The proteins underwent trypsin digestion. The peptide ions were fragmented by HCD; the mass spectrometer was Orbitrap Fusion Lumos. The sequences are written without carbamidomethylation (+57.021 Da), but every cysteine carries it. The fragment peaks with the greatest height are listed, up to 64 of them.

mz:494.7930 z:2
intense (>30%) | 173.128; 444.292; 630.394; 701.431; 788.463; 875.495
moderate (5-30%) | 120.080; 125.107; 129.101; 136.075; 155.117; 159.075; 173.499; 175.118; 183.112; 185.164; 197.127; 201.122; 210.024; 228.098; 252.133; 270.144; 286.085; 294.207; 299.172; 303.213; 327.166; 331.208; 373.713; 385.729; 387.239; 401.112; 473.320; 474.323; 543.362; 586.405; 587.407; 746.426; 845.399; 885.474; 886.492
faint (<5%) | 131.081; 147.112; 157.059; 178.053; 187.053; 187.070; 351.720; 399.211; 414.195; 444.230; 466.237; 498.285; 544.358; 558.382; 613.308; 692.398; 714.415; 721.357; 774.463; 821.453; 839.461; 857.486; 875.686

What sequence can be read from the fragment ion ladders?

Precursor m/z 494.7930 at 2+ works out to 987.571 Da neutral mass.

With water plus a proton (19.018) as the starting point, the y ladder from the C-terminus reads:
y1 175.118: +156.100 = R
y? 331.208: +156.090 = a gap that fits R, or G + V (order open)
y? 444.292: +113.084 = L/I
y? 543.362: +99.070 = V
y? 630.394: +87.032 = S
y? 701.431: +71.037 = A
y? 788.463: +87.032 = S
y? 875.495: +87.032 = S
MH+ - last y ion: 113.08 = L/I

That gives LSSASVL(156.090 Da)R; these steps do not settle the rest. L is written for L/I.

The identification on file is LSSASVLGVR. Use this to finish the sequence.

156.090 Da is GV, whose residues add up to 156.090.
Calculated mass 987.571 Da; observed 987.571 Da.

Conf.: 0.99
Peak labels:
mz,ion
788.463,y8
875.495,y9
630.394,y6
444.292,y4
701.431,y7
173.128,a2
175.118,y1
201.122,b2
331.208,y3
543.362,y5
385.729,y8-H2O^2
270.144,b3-H2O
183.112,b2-H2O
159.075,int SA
857.486,y9-H2O
131.081,int SA-CO